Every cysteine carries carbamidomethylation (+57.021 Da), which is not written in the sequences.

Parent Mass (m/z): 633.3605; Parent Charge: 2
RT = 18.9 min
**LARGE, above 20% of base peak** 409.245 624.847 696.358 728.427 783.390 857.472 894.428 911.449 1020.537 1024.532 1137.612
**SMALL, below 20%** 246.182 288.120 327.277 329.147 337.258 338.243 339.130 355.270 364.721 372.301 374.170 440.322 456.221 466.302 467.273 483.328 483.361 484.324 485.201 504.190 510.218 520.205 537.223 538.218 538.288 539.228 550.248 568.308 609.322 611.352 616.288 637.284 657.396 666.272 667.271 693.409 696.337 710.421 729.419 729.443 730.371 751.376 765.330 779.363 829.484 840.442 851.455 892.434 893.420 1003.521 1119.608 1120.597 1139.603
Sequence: KLIQSSAEYVK, very strong, 99%
Mods: none
Elemental formula: C57H96N14O18
Calculated monoisotopic mass: 1264.7027 Da
Precursor error: +3.0 ppm
Explained intensity: 74%
Cleavages seen: 10 of 10
Neutral mass: 1264.706 Da
Order not shown by the fragments: none
Peak assignments:
mz,ion
246.182,y2
288.120,internal-SAE
327.277,a3
337.258,b3-H2O
338.243,b3-NH3
355.270,b3
364.721,b7²⁺
374.170,internal-QSSA
409.245,y3
456.221,y8²⁺
466.302,b4-NH3
483.328,b4
538.288,y4
609.322,y5
624.847,precursor-NH3²⁺
657.396,b6
696.358,y6
710.421,b7-H2O
728.427,b7
783.390,y7
829.484,a8
840.442,b8-NH3
857.472,b8
894.428,y8-NH3
911.449,y8
1003.521,b9-NH3
1020.537,b9
1024.532,y9
1119.608,b10
1120.597,y10-NH3
1137.612,y10

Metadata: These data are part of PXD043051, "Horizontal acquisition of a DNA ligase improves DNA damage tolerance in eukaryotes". Taxon: Adineta vaga. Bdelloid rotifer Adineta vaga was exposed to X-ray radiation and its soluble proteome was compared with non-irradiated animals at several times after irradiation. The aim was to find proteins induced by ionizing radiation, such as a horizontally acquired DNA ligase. Experimental condition: material: whole animal soluble protein extract. enzyme=trypsin. MS instrument: timsTOF Pro.